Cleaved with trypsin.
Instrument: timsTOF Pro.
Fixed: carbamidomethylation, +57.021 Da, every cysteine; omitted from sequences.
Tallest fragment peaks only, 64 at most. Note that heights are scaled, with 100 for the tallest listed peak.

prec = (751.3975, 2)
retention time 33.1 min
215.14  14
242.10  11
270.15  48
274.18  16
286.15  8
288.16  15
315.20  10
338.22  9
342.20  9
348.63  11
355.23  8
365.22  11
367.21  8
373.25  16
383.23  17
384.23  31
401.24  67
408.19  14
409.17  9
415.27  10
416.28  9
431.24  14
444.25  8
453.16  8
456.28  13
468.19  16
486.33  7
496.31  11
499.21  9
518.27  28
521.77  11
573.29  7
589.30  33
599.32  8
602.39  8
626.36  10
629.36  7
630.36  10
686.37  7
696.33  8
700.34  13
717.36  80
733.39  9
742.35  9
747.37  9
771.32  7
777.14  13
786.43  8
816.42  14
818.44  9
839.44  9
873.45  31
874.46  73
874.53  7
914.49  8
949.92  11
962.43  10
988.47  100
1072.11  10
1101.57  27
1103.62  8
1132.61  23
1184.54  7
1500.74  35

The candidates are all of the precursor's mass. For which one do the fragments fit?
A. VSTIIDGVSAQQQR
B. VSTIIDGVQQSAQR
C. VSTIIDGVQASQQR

C, which is VSTIIDGVQASQQR.

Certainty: 0.99
Peak identities: 215.14 internal-TI, 270.15 b_3-H2O, 286.15 y_2-NH3, 288.16 b_3, 342.20 internal-IID, 383.23 b_4-H2O, 401.24 b_4, 431.24 y_3, 496.31 b_5-H2O, 518.27 y_4, 589.30 y_5, 599.32 y_11-NH3^2, 629.36 b_6, 686.37 b_7, 700.34 y_6-NH3, 717.36 y_6, 816.42 y_7, 873.45 y_8, 988.47 y_9, 1101.57 y_10